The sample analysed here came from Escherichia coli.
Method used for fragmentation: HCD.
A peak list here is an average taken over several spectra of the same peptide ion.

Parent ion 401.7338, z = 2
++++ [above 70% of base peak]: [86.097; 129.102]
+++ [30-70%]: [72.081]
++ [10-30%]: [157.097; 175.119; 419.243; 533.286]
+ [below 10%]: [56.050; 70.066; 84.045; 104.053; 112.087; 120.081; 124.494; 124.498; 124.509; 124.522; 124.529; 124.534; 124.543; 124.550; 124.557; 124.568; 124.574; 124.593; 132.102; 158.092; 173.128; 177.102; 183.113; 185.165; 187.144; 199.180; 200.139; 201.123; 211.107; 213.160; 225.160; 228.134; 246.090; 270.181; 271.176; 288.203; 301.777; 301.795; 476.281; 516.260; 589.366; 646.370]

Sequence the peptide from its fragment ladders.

The precursor, m/z 401.7338 with charge state 2+, has neutral mass 801.453 Da.

y-ion series, C-terminus onward, starting at 19.018 (water plus a proton):
y1 175.119: +156.101 = R
y2 288.203: +113.084 = L/I
y3 419.243: +131.040 = M
y4 533.286: +114.043 = N
y5 646.370: +113.084 = L/I
From: last y ion; to: whole peptide (MH+); difference: 156.09 = possibly R, or G + V (order not shown)

b ladder, read from the N-terminal end, beginning with a proton (1.007):
b 157.097: +156.090 = possibly R, or G + V (order not shown)
b 270.181: +113.084 = L/I

Sequence with mass gaps: <156.090>LNMLR. Each L may be isoleucine.

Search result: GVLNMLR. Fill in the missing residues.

GV weighs 156.090, for the gap of 156.090.
The whole peptide comes to 801.453 Da, against 801.453 measured.

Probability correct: 99%
Fragment ions: 72.08 [Imm-V] | 86.10 [Imm-L/I] | 104.05 [Imm-M] | 112.09 [Imm-R-17] | 129.10 [a(2)] | 157.10 [b(2)] | 158.09 [y(1)-17] | 175.12 [y(1)] | 185.17 [internal VL-28] | 200.14 [internal LN-28] | 213.16 [internal VL] | 228.13 [internal LN] | 246.09 [internal NM] | 270.18 [b(3)] | 271.18 [y(2)-17] | 288.20 [y(2)] | 419.24 [y(3)] | 516.26 [y(4)-17] | 533.29 [y(4)] | 646.37 [y(5)]